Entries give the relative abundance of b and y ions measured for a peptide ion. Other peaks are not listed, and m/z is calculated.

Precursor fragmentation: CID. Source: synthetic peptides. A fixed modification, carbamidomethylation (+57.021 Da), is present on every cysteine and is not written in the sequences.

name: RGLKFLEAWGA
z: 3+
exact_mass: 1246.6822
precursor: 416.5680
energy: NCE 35
mz_array: [579.82,551.31,458.27,147.08,358.23,333.16,327.21,404.19,533.24,422.76,455.31,915.54,715.46,546.30,461.25,646.32,214.13,301.69,844.50,228.16,1101.62,793.39,517.79,602.38]
intensity_array: [100.0,70.0,10.1,9.8,8.7,4.0,2.6,2.3,2.2,1.1,0.6,0.6,0.4,0.3,0.3,0.2,0.2,0.2,0.2,0.2,0.1,0.1,0.1,0.1]
assignment: ["b10^2+","b9^2+","b8^2+","y2","b6^2+","y3","b3","y4","y5","b7^2+","b4","b8","b6","y10^2+","y8^2+","y6","b2","b5^2+","b7","b4^2+","b9","y7","y9^2+","b5"]

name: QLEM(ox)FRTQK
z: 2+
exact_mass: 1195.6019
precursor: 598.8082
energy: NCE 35
mz_array: [525.76,955.47,826.42,534.78,679.39,532.32,478.24,1050.50,376.22,413.72,821.40,242.15,371.19,1068.55,922.45,518.23,275.17,461.73,665.30,340.20,411.20]
intensity_array: [100.0,53.5,36.7,27.6,26.7,22.3,21.4,18.2,15.7,15.6,11.4,10.9,10.2,9.1,7.6,4.9,4.5,3.3,2.9,0.5,0.4]
assignment: ["b8^2+","y7","y6","y8^2+","y5","y4","y7^2+","b8","y3","y6^2+","b6","b2","b3","y8","b7","b4","y2","b7^2+","b5","y5^2+","b6^2+"]

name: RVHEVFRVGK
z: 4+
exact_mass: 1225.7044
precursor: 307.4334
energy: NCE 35
mz_array: [353.22,360.87,197.12,417.75,393.24,256.18,324.52,261.64,230.16,303.20,147.11,204.13,606.37,459.30,486.27,522.28,311.18,278.83,341.87,384.71,535.81,235.82,153.77,462.76,308.84,152.10,512.30,621.35,705.44,768.42,834.48]
intensity_array: [100.0,97.3,86.4,68.5,61.5,60.7,52.7,48.9,30.2,21.5,15.8,13.6,8.8,8.7,8.2,8.2,7.2,7.2,7.0,5.0,4.5,4.2,2.9,2.1,1.7,0.8,0.7,0.5,0.3,0.1,0.1]
assignment: ["y6^2+","b9^3+","b3^2+","y7^2+","b3","b2","y8^3+","b4^2+","y4^2+","y3","y1","y2","y5","y4","y8^2+","b4","b5^2+","y7^3+","b8^3+","b6^2+","y9^2+","y6^3+","y4^3+","b7^2+","b7^3+","y3^2+","b8^2+","b5","y6","b6","y7"]

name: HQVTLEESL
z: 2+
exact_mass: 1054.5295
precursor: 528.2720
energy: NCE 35
mz_array: [462.72,837.41,708.37,219.13,924.44,579.32,419.21,348.18,477.22,365.19,691.35,466.24,590.30,354.69,266.12,790.42,290.17,918.48]
intensity_array: [100.0,65.2,42.4,27.6,27.6,21.0,16.8,16.2,15.7,6.8,6.7,6.4,4.7,2.6,2.0,0.3,0.1,0.1]
assignment: ["b8^2+","b7","b6","y2","b8","b5","b7^2+","y3","y4","b3","y6","b4","y5","b6^2+","b2","y7","b5^2+","y8"]

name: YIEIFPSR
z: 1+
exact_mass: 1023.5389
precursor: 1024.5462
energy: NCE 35
mz_array: [619.36,406.20,506.27,359.20,519.28,748.40,666.35,861.48,763.40,850.43]
intensity_array: [100.0,16.4,11.6,10.3,9.2,5.5,4.5,4.1,1.2,0.8]
assignment: ["y5","b3","y4","y3","b4","y6","b5","y7","b6","b7"]

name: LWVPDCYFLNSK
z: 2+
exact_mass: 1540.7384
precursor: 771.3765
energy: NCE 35
mz_array: [1143.51,300.17,621.79,1242.58,399.24,572.26,931.43,608.34,1046.46,714.83,1194.57,461.27,348.19,1081.48,934.41,1308.61,611.32,1395.64,496.29,234.14,523.73,466.22,1428.66,386.21,771.35,771.40]
intensity_array: [100.0,27.7,24.2,18.1,14.8,9.6,2.2,1.6,1.5,1.4,1.3,1.2,1.1,0.9,0.9,0.9,0.5,0.3,0.3,0.3,0.1,0.1,0.1,0.1,0.1,0.1]
assignment: ["y9","b2","y10^2+","y10","b3","y9^2+","y7","y5","y8","y11^2+","b9","y4","y3","b8","b7","b10","b5","b11","b4","y2","y8^2+","y7^2+","y11","y6^2+","b6","y6"]